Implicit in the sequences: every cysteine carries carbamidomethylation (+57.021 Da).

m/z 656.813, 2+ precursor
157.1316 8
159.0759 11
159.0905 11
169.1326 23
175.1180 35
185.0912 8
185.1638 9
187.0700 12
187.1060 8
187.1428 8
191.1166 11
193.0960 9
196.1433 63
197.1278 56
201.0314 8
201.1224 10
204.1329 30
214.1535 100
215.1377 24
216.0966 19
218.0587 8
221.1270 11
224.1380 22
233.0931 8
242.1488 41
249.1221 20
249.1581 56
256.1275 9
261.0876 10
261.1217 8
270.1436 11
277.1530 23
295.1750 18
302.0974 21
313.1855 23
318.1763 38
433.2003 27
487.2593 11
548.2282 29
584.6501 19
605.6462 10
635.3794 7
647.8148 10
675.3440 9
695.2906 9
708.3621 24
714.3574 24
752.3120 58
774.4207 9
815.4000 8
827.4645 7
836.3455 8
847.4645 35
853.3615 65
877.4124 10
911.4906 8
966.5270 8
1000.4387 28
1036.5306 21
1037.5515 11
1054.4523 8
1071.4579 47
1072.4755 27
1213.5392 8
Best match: QIAFTGFDDNGK
Certainty: very strong, 99%
Modifications: none
Chemical formula: C58H85N15O20
Calculated mass: 1311.6095 Da
Backbone bonds with an ion: 9 of 11
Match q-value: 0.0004
Order not fixed by the main ion series: Q1-I2, G11-K12
Annotation: internal TG = 159.0759, y2-NH3+ = 187.1060, y2+ = 204.1329, a2+ = 214.1535, internal FT-CO = 221.1270, b2-H2O+ = 224.1380, b2+ = 242.1488, internal FT = 249.1221, b3-H2O+ = 295.1750, b3+ = 313.1855, y3+ = 318.1763, y4+ = 433.2003, y5+ = 548.2282, y6+ = 695.2906, y7+ = 752.3120, y8-NH3+ = 836.3455, y8+ = 853.3615, y9+ = 1000.4387, y10-NH3+ = 1054.4523, y10+ = 1071.4579

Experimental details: Peptides were produced with trypsin as the protease. The mass spectrometer used for acquisition was Q Exactive.